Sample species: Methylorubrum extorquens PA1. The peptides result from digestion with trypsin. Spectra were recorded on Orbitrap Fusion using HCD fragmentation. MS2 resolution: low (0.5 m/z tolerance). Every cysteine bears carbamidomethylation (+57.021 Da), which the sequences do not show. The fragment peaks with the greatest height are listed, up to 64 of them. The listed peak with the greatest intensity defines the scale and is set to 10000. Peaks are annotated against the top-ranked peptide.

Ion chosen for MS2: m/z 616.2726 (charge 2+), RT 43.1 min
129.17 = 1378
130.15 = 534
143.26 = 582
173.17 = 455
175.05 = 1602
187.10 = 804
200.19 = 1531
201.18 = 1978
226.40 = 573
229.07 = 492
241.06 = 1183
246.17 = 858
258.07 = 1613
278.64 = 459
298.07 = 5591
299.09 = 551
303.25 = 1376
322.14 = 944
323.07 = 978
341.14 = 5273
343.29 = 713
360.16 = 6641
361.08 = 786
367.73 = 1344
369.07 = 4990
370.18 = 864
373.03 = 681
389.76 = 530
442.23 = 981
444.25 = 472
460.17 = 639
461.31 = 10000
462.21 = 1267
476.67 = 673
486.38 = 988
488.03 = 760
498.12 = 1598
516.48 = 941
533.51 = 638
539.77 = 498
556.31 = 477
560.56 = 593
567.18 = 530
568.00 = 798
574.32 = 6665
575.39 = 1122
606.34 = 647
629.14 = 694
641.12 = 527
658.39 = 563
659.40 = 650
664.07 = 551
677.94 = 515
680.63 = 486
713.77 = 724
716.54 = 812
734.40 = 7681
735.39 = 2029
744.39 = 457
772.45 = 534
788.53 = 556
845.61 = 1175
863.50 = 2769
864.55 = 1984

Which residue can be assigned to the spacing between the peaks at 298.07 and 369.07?
Measured gap 71.00 versus residue mass 71.04: a match to alanine (A).

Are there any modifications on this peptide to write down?
Yes, it carries cyclisation to pyroglutamate on the N-terminus.

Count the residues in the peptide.
12 residues in total.

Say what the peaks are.
m/z 461.31: y5
m/z 734.40: y7
m/z 574.32: y6
m/z 360.16: y4
m/z 298.07: b3
m/z 341.14: a4
m/z 369.07: b4
m/z 863.50: y8
m/z 735.39: y7 isotope
m/z 864.55: y8 isotope
m/z 175.05: y1
m/z 498.12: b5
m/z 303.25: y3
m/z 367.73: y7++
m/z 462.21: y5 isotope
m/z 241.06: b2
m/z 575.39: y6 isotope
m/z 370.18: b4 isotope
m/z 246.17: y2
m/z 361.08: y4 isotope
m/z 641.12: b6-NH3
m/z 229.07: y2-NH3
m/z 556.31: y6-H2O
m/z 444.25: y5-NH3

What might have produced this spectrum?
* [-17.0265]-QEGAECLTGGAR - 99%

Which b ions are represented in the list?
b2, b3, b4 and b5.